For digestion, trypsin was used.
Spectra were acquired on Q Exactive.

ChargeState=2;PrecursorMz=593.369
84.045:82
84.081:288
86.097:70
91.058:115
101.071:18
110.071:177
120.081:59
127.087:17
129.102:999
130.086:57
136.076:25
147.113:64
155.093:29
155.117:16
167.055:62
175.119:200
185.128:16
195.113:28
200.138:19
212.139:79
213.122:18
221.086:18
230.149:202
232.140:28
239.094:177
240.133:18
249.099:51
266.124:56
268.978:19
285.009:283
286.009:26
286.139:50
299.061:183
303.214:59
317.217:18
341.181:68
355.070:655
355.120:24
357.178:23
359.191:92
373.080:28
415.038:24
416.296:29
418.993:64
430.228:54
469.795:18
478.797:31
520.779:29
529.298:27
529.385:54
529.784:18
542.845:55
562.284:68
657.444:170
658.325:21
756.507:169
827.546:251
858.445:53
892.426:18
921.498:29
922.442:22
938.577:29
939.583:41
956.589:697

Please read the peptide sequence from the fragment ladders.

Since the precursor at m/z 593.369 has charge 2+, its neutral mass is 1184.723 Da.

y ions read from the C-terminal end; the starting point is water plus a proton (19.018):
y1 175.119: +156.101 = R
y2 303.214: +128.095 = K
y3 416.296: +113.082 = L/I
y4 529.385: +113.089 = L/I
y5 657.444: +128.059 = Q
y6 756.507: +99.063 = V
y7 827.546: +71.039 = A
y8 956.589: +129.043 = E
Last y -> MH+ (whole peptide): 229.14 = a gap consistent with K + T

b series, N-terminal residue first, counted from a proton (1.007):
b2 230.149: +229.142 = a gap consistent with K + T
b3 359.191: +129.042 = E
b4 430.228: +71.037 = A
b5 529.298: +99.070 = V

Sequence with mass gaps: <gap 229.142>EAVQLLKR. I and L are not distinguished.

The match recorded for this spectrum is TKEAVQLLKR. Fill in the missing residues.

229.142: TK, 229.143 by calculation
The whole peptide comes to 1184.724 Da, against 1184.723 measured.

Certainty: very high, 99%
Annotated peaks: 84.045 = Imm-E-H2O, 84.081 = Imm-K-NH3, 86.097 = Imm-L/I, 101.071 = Imm-Q, 175.119 = y1, 212.139 = b2-H2O, 213.122 = b2-NH3, 230.149 = b2, 303.214 = y2, 341.181 = b3-H2O, 359.191 = b3, 416.296 = y3, 430.228 = b4, 469.795 = y8-H2O++, 478.797 = y8++, 529.298 = b5, 529.385 = y4, 542.845 = y9++, 657.444 = y5, 756.507 = y6, 827.546 = y7, 938.577 = y8-H2O, 956.589 = y8